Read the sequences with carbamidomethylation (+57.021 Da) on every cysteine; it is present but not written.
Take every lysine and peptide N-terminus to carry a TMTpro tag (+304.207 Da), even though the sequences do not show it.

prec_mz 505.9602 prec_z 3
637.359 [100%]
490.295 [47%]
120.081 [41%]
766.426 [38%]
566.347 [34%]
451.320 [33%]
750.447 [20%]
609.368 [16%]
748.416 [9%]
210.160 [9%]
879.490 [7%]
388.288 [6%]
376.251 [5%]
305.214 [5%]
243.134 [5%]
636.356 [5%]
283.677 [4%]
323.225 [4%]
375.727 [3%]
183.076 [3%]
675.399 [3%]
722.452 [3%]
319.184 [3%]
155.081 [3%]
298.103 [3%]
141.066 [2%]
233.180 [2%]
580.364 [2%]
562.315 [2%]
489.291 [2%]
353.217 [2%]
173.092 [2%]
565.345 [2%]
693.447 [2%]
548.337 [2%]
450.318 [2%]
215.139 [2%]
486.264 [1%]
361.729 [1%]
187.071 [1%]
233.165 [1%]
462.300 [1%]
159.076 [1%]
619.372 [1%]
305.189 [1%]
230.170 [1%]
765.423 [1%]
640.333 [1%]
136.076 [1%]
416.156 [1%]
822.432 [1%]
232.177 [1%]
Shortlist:
- ANFIEADK, 99%
Precursor error: -0.1 ppm; Matched intensity: 83%; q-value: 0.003; Protein: Brefeldin A-inhibited guanine nucleotide-exchange protein 2 (Arfgef2, A2A5R2); Protein positions: 60-67; Species: Mus musculus
Fragment ions:
- 120.081: immonium F
- 159.076: int(AD-CO)
- 187.071: int(AD)
- 215.139: int(IE-CO)
- 243.134: int(IE)
- 283.677: y2++
- 305.214: cleaved tag
- 376.251: b1
- 451.320: y1
- 462.300: a2
- 490.295: b2
- 548.337: y2-H2O
- 566.347: y2
- 609.368: a3
- 619.372: y3-H2O
- 637.359: b3
- 722.452: a4
- 748.416: y4-H2O
- 750.447: b4
- 766.426: y4
- 879.490: b5

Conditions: The sample derives from Mus musculus. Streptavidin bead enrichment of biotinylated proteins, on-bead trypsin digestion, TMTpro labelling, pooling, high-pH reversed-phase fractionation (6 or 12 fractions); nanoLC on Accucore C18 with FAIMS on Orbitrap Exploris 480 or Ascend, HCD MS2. Recorded for this sample: extract: streptavidin-enriched biotinylated proteins; fraction: fraction 5. The digesting enzyme was trypsin. Fragmentation: HCD.